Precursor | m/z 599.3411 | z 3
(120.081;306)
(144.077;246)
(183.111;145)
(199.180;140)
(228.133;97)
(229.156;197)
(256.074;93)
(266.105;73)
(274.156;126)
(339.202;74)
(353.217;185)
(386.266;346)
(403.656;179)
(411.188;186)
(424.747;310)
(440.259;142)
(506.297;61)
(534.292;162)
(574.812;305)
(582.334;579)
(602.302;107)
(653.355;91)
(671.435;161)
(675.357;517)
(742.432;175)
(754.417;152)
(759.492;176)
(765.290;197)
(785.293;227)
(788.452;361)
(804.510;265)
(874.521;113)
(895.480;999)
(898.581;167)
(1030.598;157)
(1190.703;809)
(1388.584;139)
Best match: [TMTpro]-SNFLELIC[Carbamidomethyl]QVLR
P(correct): 90%
Mods: a TMTpro tag on the N-terminus and carbamidomethylation on C8
Elemental formula: C74[13C]7H135N19[15N]2O22S
Theoretical neutral mass: 1794.9987 Da
Precursor error: +1.6 ppm
Intensity explained: 22%
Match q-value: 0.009
Protein's organism: Homo sapiens
Neutral mass: 1795.001 Da
Residues the ladder does not order: S1-F3, L4-E5, C8-R12
Fragment assignments: 895.480 -> b5 | 675.357 -> y5 | 120.081 -> immonium F | 653.355 -> b3

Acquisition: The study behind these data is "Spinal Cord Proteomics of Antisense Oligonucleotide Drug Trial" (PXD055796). The specimen is from Homo sapiens. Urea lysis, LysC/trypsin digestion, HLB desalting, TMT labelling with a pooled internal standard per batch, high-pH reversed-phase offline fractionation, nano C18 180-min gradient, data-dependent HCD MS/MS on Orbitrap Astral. Experimental condition: run type: fraction series; material: spinal cord tissue; extract: high-pH reversed-phase peptide fraction; fraction: 56. Peptides were produced with trypsin as the protease. MS2 spectra: HCD, acquired on Orbitrap Astral.